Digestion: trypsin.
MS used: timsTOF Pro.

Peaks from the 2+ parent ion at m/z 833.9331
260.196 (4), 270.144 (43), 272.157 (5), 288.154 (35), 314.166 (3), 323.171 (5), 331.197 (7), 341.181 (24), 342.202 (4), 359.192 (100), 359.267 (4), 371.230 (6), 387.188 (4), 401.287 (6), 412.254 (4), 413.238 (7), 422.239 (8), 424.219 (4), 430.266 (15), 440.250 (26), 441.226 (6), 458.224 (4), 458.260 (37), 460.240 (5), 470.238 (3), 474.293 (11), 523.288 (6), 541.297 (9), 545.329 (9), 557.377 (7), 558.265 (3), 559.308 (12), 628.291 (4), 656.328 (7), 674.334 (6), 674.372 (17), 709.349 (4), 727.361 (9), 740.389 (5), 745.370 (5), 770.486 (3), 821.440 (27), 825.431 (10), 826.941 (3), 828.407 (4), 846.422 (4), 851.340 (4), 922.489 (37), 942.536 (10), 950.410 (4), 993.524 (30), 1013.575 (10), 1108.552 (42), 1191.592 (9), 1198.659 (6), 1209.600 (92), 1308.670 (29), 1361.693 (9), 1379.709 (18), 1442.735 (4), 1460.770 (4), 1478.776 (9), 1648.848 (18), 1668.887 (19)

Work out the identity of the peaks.
260.196,y_2 +LK
359.267,y_3 +V
474.293,y_4 +D
545.329,y_5 +A
674.372,y_6 +E
821.440,y_7 +F
922.489,y_8 +T
993.524,y_9 +A
1108.552,y_10 +D
1209.600,y_11 +T
1308.670,y_12 +V
1379.709,y_13 +A
1478.776,y_14 +V
288.154,b_3 +STV
359.192,b_4 +A
458.260,b_5 +V
559.308,b_6 +T
674.334,b_7 +D
745.370,b_8 +A
846.422,b_9 +T
1191.592,y_11-H2O
1361.693,y_13-H2O
1460.770,y_14-H2O
270.144,b_3-H2O
341.181,b_4-H2O
440.250,b_5-H2O
541.297,b_6-H2O
656.328,b_7-H2O
727.361,b_8-H2O
828.407,b_9-H2O
331.197,a_4
430.266,a_5
371.230,TVAV internal
387.188,AVTD internal

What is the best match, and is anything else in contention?
* STVAVTDATFEADVLK [0.99]
Apparently also in the isolation window: LLDQGQAGDNVGVLLR, 2+, precursor 834.46. Ions: b_3 342.202, y_3 401.287, y_5 557.377, y_7 770.486, y_9 942.536, y_10 1013.575, y_12 1198.659